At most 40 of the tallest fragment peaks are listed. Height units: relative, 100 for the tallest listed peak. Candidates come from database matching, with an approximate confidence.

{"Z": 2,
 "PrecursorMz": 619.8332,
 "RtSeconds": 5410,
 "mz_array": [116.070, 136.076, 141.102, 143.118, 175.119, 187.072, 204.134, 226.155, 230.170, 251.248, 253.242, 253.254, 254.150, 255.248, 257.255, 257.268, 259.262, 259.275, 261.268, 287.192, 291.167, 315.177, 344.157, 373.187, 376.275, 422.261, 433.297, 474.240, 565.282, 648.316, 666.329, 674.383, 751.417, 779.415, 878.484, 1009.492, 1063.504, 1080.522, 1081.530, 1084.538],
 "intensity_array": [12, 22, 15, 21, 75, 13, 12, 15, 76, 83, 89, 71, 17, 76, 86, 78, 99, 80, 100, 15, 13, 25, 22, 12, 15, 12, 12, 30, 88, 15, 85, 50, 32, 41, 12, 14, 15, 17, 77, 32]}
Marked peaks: 136.076 is imm. Y | 175.119 is y(1) | 230.170 is whole tag | 287.192 is b(1) | 344.157 is y(3)-NH3 | 422.261 is a(2) | 565.282 is b(3) | 648.316 is b(4)-H2O | 666.329 is b(4) | 674.383 is y(6) | 751.417 is a(5) | 779.415 is b(5) | 878.484 is b(6)
Likeliest peptide: [TMT6plex]-GYDTLVGER
Chance of being right: 99%
Modified residues: a TMT 6/10/11-plex tag on the N-terminus
Formula: C51[13C]4H88N13[15N]O18
Explained intensity: 33%
Bonds covered: 6 of 8
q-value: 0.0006
Residues the ladder does not order: Y2-D3, G7-E8

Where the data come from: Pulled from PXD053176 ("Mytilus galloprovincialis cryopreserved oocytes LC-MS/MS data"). Sample organism: Mytilus galloprovincialis. Sample conditions: material: oocytes; multiplexed conditions: seawater control, DMSO 1.5 M, ethylene glycol 1.5 M, each cryoprotectant with flash freezing or monitored slow freezing; fraction: 2. Proteolytic enzyme: trypsin. Measured on LTQ Orbitrap Elite.